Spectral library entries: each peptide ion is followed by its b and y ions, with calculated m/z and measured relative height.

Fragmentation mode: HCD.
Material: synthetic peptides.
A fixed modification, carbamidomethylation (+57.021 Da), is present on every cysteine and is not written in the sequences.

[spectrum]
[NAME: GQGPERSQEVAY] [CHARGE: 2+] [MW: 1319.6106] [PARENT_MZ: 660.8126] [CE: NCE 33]
182.081 | 790 = y1
186.087 | 320 = b2
243.109 | 80 = b3
253.118 | 570 = y2
352.187 | 20 = y3
356.672 | 30 = b7++
420.702 | 60 = b8++
485.223 | 330 = b9++
534.757 | 100 = b10++
539.762 | 10 = y9++
570.276 | 30 = b11++
625.305 | 100 = b6
712.337 | 50 = b7
840.396 | 170 = b8
852.421 | 30 = y7
969.438 | 1000 = b9
1068.507 | 340 = b10
1078.516 | 60 = y9
1135.538 | 190 = y10
1139.544 | 150 = b11

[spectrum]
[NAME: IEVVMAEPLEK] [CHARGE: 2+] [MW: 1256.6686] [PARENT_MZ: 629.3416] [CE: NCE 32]
147.113 | 20 = y1
243.134 | 1000 = b2
276.155 | 60 = y2
342.202 | 330 = b3
389.239 | 20 = y3
409.210 | 20 = y7++
441.271 | 40 = b4
486.292 | 680 = y4
615.335 | 80 = y5
686.372 | 260 = y6
817.412 | 510 = y7
916.481 | 350 = y8
1015.549 | 270 = y9
1144.592 | 50 = y10

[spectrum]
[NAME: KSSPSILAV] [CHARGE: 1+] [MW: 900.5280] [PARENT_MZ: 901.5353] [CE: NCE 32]
189.123 | 30 = y2
216.134 | 40 = b2
302.207 | 50 = y3
303.166 | 190 = b3
400.219 | 40 = b4
415.292 | 20 = y4
487.251 | 190 = b5
599.376 | 630 = y6
600.335 | 990 = b6
686.408 | 120 = y7
713.419 | 1000 = b7
773.440 | 30 = y8
784.456 | 780 = b8

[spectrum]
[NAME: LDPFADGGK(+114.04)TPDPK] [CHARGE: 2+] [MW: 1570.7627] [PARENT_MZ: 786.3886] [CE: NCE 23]
229.118 | 20 = b2
244.166 | 320 = y2
326.171 | 10 = b3
456.245 | 50 = y4
473.239 | 20 = b4
544.277 | 70 = b5
557.293 | 40 = y5
623.807 | 10 = y11++
659.304 | 30 = b6
672.333 | 1000 = y12++
716.325 | 10 = b7
729.847 | 70 = y13++
799.431 | 10 = y6
856.452 | 20 = y7
913.474 | 80 = y8
1015.484 | 30 = b9
1028.501 | 120 = y9
1099.538 | 90 = y10
1116.532 | 30 = b10
1246.606 | 20 = y11
1328.612 | 150 = b12
1343.659 | 20 = y12

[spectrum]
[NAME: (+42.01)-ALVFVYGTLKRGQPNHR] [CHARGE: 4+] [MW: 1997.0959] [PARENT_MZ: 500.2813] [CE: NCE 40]
175.119 | 270 = y1
227.139 | 230 = b2
262.140 | 10 = y4++
312.178 | 30 = y2
326.207 | 30 = b3
402.899 | 10 = y10+++
421.906 | 20 = y11+++
426.221 | 10 = y3
432.731 | 10 = y7++
476.260 | 50 = y12+++
496.778 | 60 = y8++
523.274 | 100 = y4
553.320 | 60 = y9++
603.844 | 70 = y10++
632.355 | 510 = y11++
651.332 | 10 = y5
708.354 | 100 = y6
713.887 | 1000 = y12++
763.421 | 310 = y13++
836.955 | 90 = y14++

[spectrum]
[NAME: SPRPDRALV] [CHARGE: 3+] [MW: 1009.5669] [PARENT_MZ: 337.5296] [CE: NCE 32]
118.086 | 180 = y1
171.100 | 10 = b3++
231.170 | 20 = y2
335.698 | 30 = y6++
341.193 | 100 = b3
355.191 | 700 = b6++
390.709 | 180 = b7++
413.748 | 200 = y7++
438.246 | 20 = b4
447.251 | 60 = b8++
458.309 | 110 = y4
462.275 | 1000 = y8++
553.273 | 70 = b5
573.336 | 50 = y5
670.388 | 460 = y6
780.411 | 10 = b7

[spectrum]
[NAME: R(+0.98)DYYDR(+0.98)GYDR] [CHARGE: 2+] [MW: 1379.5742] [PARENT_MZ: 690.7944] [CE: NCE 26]
175.119 | 190 = y1
273.119 | 150 = b2
290.146 | 200 = y2
436.183 | 190 = b3
453.209 | 130 = y3
464.693 | 30 = b7++
473.207 | 90 = y7++
510.231 | 1000 = y4
546.225 | 210 = b8++
554.738 | 370 = y8++
599.246 | 30 = b4
603.739 | 50 = b9++
612.252 | 40 = y9++
667.316 | 350 = y5
714.273 | 40 = b5
782.343 | 770 = y6
928.380 | 350 = b7
945.406 | 580 = y7
1091.443 | 120 = b8
1108.469 | 260 = y8
1206.470 | 70 = b9
1223.496 | 130 = y9

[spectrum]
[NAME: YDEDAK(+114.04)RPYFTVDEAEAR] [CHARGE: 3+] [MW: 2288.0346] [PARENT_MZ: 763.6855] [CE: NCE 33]
175.119 | 190 = y1
246.156 | 470 = y2
279.098 | 590 = b2
375.199 | 60 = y3
408.140 | 80 = b3
446.236 | 270 = y4
496.725 | 30 = b7++
523.167 | 90 = b4
545.252 | 20 = b8++
575.278 | 690 = y5
649.307 | 30 = y11++
690.305 | 830 = y6
700.318 | 30 = b10++
727.357 | 370 = y12++
789.374 | 460 = y7
836.342 | 20 = b6
848.426 | 340 = y13++
883.945 | 850 = y14++
890.421 | 560 = y8
941.458 | 790 = y15++
992.443 | 90 = b7
1005.979 | 1000 = y16++
1037.490 | 280 = y9
1063.493 | 890 = y17++
1089.496 | 30 = b8
1200.553 | 70 = y10
1252.559 | 40 = b9
1297.606 | 350 = y11
1399.628 | 20 = b10

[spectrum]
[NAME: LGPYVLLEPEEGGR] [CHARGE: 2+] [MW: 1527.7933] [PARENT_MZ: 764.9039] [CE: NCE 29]
171.113 | 10 = b2
175.119 | 20 = y1
268.166 | 60 = b3
289.162 | 70 = y3
418.204 | 60 = y4
431.229 | 100 = b4
530.297 | 290 = b5
547.247 | 10 = y5
643.381 | 190 = b6
644.300 | 750 = y6
679.851 | 160 = y12++
708.362 | 20 = y13++
756.465 | 50 = b7
773.342 | 530 = y7
885.508 | 50 = b8
886.427 | 750 = y8
999.511 | 1000 = y9
1098.579 | 330 = y10
1261.642 | 80 = y11
1358.695 | 10 = y12
1415.717 | 20 = y13

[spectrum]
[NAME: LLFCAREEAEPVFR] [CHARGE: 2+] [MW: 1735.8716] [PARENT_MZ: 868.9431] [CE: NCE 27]
175.119 | 360 = y1
227.175 | 120 = b2
322.187 | 60 = y2
374.244 | 20 = b3
518.309 | 1000 = y4
566.791 | 30 = y9++
602.309 | 40 = y10++
610.292 | 40 = b10++
647.351 | 50 = y5
658.819 | 30 = b11++
682.325 | 40 = y11++
718.388 | 260 = y6
761.413 | 70 = b6
812.401 | 20 = y13++
847.431 | 200 = y7
890.455 | 50 = b7
976.473 | 140 = y8
1019.498 | 190 = b8
1090.535 | 70 = b9
1219.578 | 710 = b10
1415.699 | 110 = b12
1562.767 | 180 = b13

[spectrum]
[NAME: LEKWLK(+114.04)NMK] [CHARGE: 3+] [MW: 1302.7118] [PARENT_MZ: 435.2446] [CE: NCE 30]
147.113 | 430 = y1
243.134 | 310 = b2
278.153 | 210 = y2
371.229 | 90 = b3
392.196 | 500 = y3
467.252 | 80 = y6++
531.300 | 900 = y7++
557.308 | 210 = b4
595.821 | 840 = y8++
634.334 | 610 = y4
670.392 | 100 = b5
747.418 | 580 = y5
933.497 | 1000 = y6